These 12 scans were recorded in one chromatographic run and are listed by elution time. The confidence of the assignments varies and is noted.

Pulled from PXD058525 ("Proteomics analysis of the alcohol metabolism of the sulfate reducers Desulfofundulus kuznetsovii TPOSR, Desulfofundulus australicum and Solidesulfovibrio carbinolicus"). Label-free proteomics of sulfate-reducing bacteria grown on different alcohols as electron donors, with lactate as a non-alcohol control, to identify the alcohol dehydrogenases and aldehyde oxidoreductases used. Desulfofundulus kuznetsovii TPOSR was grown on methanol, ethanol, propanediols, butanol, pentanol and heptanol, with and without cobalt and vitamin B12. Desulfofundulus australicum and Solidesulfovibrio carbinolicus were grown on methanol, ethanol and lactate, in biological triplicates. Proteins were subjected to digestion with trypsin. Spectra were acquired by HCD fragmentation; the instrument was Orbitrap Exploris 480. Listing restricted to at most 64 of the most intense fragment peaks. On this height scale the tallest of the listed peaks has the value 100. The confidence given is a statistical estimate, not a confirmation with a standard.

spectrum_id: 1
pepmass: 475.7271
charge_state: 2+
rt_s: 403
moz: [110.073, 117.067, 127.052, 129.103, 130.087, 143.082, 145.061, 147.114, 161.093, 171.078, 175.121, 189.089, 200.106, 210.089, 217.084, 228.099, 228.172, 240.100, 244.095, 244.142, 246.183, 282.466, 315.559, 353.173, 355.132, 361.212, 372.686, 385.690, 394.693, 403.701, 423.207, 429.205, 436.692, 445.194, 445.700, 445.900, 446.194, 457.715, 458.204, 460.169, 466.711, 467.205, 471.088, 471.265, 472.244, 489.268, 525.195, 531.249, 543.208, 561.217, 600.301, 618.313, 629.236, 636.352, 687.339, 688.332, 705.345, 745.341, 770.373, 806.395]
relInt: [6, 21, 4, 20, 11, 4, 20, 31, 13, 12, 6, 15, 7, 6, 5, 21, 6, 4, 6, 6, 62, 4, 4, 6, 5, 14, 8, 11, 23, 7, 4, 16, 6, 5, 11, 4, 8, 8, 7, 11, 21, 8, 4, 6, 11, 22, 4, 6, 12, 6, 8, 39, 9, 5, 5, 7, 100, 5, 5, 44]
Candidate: GSTSEQN[Deamidated]VK - 99%
Share of listed intensity explained: 71%
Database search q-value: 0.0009
Measured neutral mass: 949.440 Da
Explained peaks: 147.114 y1, 246.183 y2, 361.212 y3, 489.268 y4, 618.313 y5, 705.345 y6, 353.173 y6^2+, 806.395 y7, 403.701 y7^2+, 145.061 b2, 129.103 y1-H2O, 130.087 y1-NH3, 228.172 y2-H2O, 472.244 y4-NH3, 600.301 y5-H2O, 687.339 y6-H2O, 394.693 y7-H2O^2+, 127.052 b2-H2O, 228.099 b3-H2O, 117.067 a2, 161.093 int. ST-CO, 171.078 int. ST-H2O, 189.089 int. ST, 217.084 int. SE, 244.095 int. QN[Deamidated], 446.194 int. TSEQ, 460.169 int. SEQN[Deamidated]

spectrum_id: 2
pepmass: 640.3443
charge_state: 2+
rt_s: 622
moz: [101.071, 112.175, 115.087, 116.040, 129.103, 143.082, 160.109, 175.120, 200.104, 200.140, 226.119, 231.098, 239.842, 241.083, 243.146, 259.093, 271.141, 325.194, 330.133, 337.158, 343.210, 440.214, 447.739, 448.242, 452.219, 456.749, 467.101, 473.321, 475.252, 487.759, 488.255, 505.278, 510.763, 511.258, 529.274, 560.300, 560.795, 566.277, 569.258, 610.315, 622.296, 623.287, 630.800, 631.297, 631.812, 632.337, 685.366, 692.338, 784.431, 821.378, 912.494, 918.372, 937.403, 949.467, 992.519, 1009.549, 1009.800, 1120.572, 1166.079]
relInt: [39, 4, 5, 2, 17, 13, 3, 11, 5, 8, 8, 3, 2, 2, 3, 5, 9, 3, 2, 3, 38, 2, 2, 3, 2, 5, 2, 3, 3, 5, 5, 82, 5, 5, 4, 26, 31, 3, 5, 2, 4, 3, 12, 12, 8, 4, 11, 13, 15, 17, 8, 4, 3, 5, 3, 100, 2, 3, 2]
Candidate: AAQPQVD[Dehydrated]DKVAR - 70% / AAQPQVDD[Dehydrated]KVAR - 20%
Measured neutral mass: 1278.674 Da
Explained peaks (best match): 175.120 y1, 473.321 y4, 685.366 y6, 784.431 y7, 912.494 y8, 456.749 y8^2+, 1009.549 y9, 505.278 y9^2+, 143.082 b2, 271.141 b3, 692.338 b7, 448.242 y8-NH3^2+, 992.519 y9-NH3, 1120.572 y10-NH3, 560.300 y10-H2O^2+, 560.795 y10-NH3^2+, 115.087 a2, 243.146 a3, 200.104 int. AQ, 226.119 int. QP, 440.214 int. VD[Dehydrated]DK, 101.071 Q immonium

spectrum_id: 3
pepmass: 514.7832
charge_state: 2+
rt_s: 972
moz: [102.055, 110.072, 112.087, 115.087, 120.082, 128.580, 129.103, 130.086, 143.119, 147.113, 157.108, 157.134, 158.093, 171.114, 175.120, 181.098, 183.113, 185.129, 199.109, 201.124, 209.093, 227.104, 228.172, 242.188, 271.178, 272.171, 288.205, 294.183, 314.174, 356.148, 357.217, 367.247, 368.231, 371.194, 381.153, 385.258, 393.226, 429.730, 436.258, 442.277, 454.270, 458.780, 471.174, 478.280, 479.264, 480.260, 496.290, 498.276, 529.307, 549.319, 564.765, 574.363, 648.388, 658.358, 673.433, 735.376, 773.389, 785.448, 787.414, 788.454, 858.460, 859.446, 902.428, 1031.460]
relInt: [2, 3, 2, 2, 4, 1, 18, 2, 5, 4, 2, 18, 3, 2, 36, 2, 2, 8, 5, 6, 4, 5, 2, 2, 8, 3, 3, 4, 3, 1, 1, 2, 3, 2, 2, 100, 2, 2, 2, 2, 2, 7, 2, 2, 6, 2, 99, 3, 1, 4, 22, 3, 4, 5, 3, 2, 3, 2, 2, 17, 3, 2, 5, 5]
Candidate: GLAEHGVAFK - 70%
Measured neutral mass: 1027.552 Da
Explained peaks: 147.113 y1, 294.183 y2, 787.414 y7, 429.730 y8^2+, 171.114 b2, 371.194 b4, 735.376 b8, 129.103 y1-H2O, 130.086 y1-NH3, 143.119 a2, 102.055 E immonium, 110.072 H immonium, 120.082 F immonium

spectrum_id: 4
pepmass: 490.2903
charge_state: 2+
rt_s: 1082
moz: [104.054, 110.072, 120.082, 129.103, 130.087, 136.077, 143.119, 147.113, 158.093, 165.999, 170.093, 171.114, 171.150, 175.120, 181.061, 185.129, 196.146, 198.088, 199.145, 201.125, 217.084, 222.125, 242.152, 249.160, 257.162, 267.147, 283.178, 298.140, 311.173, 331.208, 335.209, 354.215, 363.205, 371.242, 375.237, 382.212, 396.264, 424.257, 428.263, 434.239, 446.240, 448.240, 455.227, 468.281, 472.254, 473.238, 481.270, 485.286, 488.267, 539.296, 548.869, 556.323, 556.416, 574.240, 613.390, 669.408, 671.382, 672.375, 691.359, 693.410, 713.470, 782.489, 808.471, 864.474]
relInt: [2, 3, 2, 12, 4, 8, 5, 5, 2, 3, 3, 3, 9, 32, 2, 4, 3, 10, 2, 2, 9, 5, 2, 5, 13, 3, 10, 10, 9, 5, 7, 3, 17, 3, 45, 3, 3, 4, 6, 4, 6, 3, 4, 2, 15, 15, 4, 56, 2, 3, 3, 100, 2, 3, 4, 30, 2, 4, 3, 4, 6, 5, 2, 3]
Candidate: GT[Dehydrated]GIIAGGPVR - 85%
Share of listed intensity explained: 56%
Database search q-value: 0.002
Measured neutral mass: 978.566 Da
Explained peaks: 175.120 y1, 371.242 y3, 428.263 y4, 485.286 y5, 556.323 y6, 669.408 y7, 335.209 y7^2+, 782.489 y8, 198.088 b3, 311.173 b4, 424.257 b5, 158.093 y1-NH3, 257.162 y2-NH3, 354.215 y3-NH3, 539.296 y6-NH3, 170.093 a3, 283.178 a4, 396.264 a5, 143.119 int. GI-CO, 171.114 int. GI, 185.129 int. IA, 242.152 int. IAG

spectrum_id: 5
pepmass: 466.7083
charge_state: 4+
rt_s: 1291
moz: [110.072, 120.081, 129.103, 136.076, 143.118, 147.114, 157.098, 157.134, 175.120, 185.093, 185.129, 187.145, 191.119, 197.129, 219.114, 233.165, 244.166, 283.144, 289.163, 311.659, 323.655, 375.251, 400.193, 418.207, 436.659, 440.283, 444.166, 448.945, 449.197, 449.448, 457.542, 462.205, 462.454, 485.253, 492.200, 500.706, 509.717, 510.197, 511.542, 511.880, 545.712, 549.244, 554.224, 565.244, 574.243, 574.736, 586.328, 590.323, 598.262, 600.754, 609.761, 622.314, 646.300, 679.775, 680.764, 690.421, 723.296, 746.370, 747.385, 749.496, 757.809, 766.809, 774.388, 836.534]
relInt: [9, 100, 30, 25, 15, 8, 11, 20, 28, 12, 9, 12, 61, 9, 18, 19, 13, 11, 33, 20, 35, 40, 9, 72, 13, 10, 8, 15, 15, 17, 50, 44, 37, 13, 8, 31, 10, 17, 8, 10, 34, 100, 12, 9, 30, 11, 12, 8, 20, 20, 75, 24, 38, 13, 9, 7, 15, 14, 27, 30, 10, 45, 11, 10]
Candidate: AFISSGYNPDKPMENR plus a calcium ion in place of two protons (+37.947 Da), site not determined - 90%
Measured neutral mass: 1862.804 Da
Explained peaks: 175.120 y1, 289.163 y2, 418.207 y3, 549.244 y4, 646.300 y5, 323.655 y5^2+, 774.388 y6, 679.775 y11^2+, 723.296 y12^2+, 766.809 y13^2+, 511.542 y13^3+, 598.262 y15^3+, 448.945 y15^4+, 219.114 b2, 609.761 b11^2+, 400.193 y3-H2O, 757.809 y13-H2O^2+, 600.754 b11-H2O^2+, 191.119 a2, 462.205 p-H2O^4+, 462.454 p-NH3^4+, 120.081 F immonium, 136.076 Y immonium, 449.197 y15^4+ isotope, 449.448 y15^4+ 2nd isotope, 511.880 y13^3+ isotope

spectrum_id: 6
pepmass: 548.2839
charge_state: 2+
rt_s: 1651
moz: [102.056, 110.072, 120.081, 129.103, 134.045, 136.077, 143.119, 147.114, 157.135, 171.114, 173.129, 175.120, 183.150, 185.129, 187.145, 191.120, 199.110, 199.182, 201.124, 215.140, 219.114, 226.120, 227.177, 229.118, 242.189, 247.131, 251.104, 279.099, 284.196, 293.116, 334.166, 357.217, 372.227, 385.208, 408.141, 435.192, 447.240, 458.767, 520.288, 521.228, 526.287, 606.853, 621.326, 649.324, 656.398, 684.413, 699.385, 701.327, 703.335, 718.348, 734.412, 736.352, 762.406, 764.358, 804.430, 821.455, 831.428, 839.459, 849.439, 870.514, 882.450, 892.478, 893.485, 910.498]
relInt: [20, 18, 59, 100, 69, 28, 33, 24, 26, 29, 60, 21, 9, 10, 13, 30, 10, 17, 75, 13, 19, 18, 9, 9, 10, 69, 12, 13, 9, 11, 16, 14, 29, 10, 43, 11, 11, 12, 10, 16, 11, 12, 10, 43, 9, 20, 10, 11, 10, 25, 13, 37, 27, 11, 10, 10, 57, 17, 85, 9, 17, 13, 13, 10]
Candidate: LKDYELSLD - 99%
Share of listed intensity explained: 37%
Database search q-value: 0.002
Measured neutral mass: 1094.553 Da
Peptide ends: one end was not made by the enzyme
Explained peaks: 134.045 y1, 247.131 y2, 334.166 y3, 447.240 y4, 242.189 b2, 357.217 b3, 520.288 b4, 649.324 b5, 762.406 b6, 849.439 b7, 229.118 y2-H2O, 831.428 b7-H2O, 621.326 a5, 734.412 a6, 408.141 int. DYE, 521.228 int. DYEL, 102.056 E immonium, 136.077 Y immonium

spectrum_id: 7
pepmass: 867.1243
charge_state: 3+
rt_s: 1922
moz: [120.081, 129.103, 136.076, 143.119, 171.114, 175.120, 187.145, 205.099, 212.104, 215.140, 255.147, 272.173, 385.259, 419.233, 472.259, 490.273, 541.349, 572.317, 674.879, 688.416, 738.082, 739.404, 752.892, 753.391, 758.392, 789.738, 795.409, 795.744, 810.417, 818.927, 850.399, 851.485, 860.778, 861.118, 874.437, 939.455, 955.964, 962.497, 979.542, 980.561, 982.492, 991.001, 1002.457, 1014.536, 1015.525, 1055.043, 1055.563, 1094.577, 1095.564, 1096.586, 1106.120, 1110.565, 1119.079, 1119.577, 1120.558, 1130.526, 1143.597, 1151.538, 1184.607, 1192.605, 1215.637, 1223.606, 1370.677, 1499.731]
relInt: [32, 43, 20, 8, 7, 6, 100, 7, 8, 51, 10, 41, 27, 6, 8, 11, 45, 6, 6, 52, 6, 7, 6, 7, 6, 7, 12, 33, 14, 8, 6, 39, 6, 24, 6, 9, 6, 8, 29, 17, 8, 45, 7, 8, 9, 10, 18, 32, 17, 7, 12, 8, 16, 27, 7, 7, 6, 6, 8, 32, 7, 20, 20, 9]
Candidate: TLFGAKPAKGQEFEDQYFGVIPR picked at isotope +1 - 99%
Share of listed intensity explained: 76%
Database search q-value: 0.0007
Measured neutral mass: 2598.351 Da (M+1 peak)
Explained peaks: 175.120 y1, 272.173 y2, 385.259 y3, 541.349 y5, 688.416 y6, 851.485 y7, 979.542 y8, 1094.577 y9, 1223.606 y10, 1370.677 y11, 1499.731 y12, 991.001 y17^2+, 1055.043 y18^2+, 1119.079 y20^2+, 1192.605 y21^2+, 795.409 y21^3+, 215.140 b2, 419.233 b4, 490.273 b5, 752.892 b14^2+, 810.417 b15^2+, 874.437 b16^2+, 955.964 b17^2+, 255.147 y2-NH3, 962.497 y8-NH3, 982.492 y17-NH3^2+, 1110.565 y20-NH3^2+, 472.259 b5-H2O, 187.145 a2, 860.778 p-H2O^3+, 861.118 p-NH3^3+, 205.099 int. FG, 120.081 F immonium, 136.076 Y immonium, 753.391 b14^2+ isotope, 795.744 y21^3+ isotope, 1119.577 y20^2+ isotope

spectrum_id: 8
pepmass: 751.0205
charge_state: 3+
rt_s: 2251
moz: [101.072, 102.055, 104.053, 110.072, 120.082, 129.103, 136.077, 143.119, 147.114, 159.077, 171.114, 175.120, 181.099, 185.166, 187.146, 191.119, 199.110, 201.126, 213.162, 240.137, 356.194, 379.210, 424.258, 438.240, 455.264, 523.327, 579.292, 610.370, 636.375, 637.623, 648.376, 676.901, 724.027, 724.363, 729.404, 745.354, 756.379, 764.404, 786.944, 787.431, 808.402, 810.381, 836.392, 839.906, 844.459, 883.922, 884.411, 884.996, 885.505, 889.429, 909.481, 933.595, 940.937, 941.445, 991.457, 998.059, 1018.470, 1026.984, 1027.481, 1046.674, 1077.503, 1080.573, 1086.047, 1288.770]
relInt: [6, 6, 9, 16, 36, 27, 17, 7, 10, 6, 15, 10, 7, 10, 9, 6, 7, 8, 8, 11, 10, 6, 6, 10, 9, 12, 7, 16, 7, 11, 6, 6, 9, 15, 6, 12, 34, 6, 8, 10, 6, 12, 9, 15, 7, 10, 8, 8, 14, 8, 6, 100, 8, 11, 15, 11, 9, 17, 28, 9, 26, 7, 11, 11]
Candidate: PTATNFTLFSGGAQGAEAEFGR, carrying a sodium ion in place of a proton (+21.982 Da) at an undetermined site - 40%
Measured neutral mass: 2250.040 Da
Explained peaks: 175.120 y1, 379.210 y3, 579.292 y5, 810.381 y16^2+, 883.922 y17^2+, 940.937 y18^2+, 991.457 y19^2+, 1026.984 y20^2+, 1077.503 y21^2+, 199.110 b2, 1018.470 y20-NH3^2+, 181.099 b2-H2O, 171.114 a2, 745.354 p-NH3^3+, 101.072 Q immonium, 102.055 E immonium, 120.082 F immonium, 941.445 y18^2+ isotope, 1027.481 y20^2+ isotope

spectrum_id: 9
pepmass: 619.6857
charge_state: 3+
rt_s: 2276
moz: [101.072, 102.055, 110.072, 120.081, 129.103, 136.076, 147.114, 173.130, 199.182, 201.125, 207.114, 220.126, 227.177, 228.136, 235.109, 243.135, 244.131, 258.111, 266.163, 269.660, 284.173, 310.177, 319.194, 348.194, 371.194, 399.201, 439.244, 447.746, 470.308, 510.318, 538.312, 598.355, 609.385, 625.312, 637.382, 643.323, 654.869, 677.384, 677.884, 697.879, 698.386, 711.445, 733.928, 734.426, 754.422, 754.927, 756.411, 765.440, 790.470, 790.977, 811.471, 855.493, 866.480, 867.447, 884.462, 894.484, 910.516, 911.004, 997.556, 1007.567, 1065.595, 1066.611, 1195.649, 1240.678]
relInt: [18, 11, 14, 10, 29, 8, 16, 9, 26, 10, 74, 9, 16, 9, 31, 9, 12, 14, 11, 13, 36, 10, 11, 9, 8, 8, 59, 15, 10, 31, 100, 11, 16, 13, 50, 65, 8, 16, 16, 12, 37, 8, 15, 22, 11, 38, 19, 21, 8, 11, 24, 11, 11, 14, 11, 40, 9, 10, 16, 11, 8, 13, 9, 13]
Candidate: SFILSLEGNKLTELYK picked at isotope +2 - 75%
Measured neutral mass: 1856.035 Da (M+2 peak)
Explained peaks: 147.114 y1, 310.177 y2, 1065.595 y9, 697.879 y12^2+, 754.422 y13^2+, 235.109 b2, 348.194 b3, 129.103 y1-H2O, 207.114 a2, 102.055 E immonium, 120.081 F immonium, 136.076 Y immonium, 698.386 y12^2+ isotope, 754.927 y13^2+ isotope

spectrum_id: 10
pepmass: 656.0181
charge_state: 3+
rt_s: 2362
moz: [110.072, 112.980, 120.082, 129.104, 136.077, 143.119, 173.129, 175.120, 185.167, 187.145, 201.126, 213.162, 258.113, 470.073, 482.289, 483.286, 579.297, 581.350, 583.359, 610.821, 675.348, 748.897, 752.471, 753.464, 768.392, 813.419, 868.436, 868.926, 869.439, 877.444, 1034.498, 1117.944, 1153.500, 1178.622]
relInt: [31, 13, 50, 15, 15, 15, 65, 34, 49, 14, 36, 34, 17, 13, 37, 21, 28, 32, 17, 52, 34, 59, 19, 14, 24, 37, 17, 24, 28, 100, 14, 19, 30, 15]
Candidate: LVQEYIPELAIANSVER with a sodium ion in place of a proton (+21.982 Da); the site is not settled - 40%
Measured neutral mass: 1965.032 Da
Explained peaks: 175.120 y1, 675.348 y6, 610.821 y11^2+, 748.897 y13^2+, 813.419 y14^2+, 877.444 y15^2+, 213.162 b2, 1178.622 b10, 868.436 y15-H2O^2+, 185.167 a2, 136.077 Y immonium

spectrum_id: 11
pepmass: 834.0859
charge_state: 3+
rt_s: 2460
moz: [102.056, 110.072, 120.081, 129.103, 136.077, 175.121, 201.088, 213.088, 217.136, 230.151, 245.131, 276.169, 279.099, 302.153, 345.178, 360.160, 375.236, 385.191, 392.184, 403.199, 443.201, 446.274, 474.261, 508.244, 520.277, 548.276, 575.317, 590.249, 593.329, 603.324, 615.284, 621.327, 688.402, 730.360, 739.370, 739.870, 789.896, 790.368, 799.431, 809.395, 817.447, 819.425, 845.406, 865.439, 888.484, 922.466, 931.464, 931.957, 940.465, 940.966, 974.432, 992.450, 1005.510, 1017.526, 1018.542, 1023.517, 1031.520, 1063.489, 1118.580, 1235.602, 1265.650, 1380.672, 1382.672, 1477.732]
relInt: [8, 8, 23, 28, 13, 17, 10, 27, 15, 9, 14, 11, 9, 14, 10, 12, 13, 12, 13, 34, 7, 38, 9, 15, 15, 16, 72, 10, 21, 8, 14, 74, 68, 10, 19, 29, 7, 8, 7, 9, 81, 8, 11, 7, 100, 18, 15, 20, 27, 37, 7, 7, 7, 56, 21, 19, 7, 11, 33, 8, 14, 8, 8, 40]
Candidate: TKDYIPFGTPDFTEAEIEAVTR - 99%
Share of listed intensity explained: 88%
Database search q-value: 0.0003
Measured neutral mass: 2499.236 Da
Peptide ends: one end was not made by the enzyme
Explained peaks: 175.121 y1, 276.169 y2, 375.236 y3, 446.274 y4, 575.317 y5, 688.402 y6, 817.447 y7, 888.484 y8, 1017.526 y9, 1118.580 y10, 1265.650 y11, 1380.672 y12, 1477.732 y13, 739.370 y13^2+, 789.896 y14^2+, 940.465 y17^2+, 230.151 b2, 345.178 b3, 508.244 b4, 621.327 b5, 865.439 b7, 922.466 b8, 1023.517 b9, 1235.602 b11, 1382.672 b12, 799.431 y7-H2O, 730.360 y13-H2O^2+, 809.395 y15-H2O^2+, 931.464 y17-H2O^2+, 931.957 y17-NH3^2+, 603.324 b5-H2O, 1005.510 b9-H2O, 593.329 a5, 201.088 int. EA, 213.088 int. PD, 217.136 int. PF-CO, 245.131 int. PF, 279.099 int. DY, 302.153 int. PFG, 360.160 int. PDF, 392.184 int. DYI, 403.199 int. PFGT, 520.277 int. KDYI, 590.249 int. PDFTE, 615.284 int. PFGTPD, 102.056 E immonium, 120.081 F immonium, 136.077 Y immonium, 739.870 y13^2+ isotope, 940.966 y17^2+ isotope

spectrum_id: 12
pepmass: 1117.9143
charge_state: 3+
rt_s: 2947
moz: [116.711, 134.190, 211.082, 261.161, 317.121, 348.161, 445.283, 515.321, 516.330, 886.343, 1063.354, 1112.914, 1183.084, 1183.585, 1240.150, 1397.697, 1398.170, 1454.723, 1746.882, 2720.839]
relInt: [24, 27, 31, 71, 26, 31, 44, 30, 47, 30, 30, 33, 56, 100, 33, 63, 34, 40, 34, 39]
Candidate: LFLALGEELPYSTAVTIEDWDEQSKPGLTK picked at isotope +1 - 60%
Measured neutral mass: 3350.721 Da (M+1 peak)
Explained peaks: 515.321 y5, 1183.084 y21^2+, 261.161 b2, 445.283 b4, 1183.585 y21^2+ isotope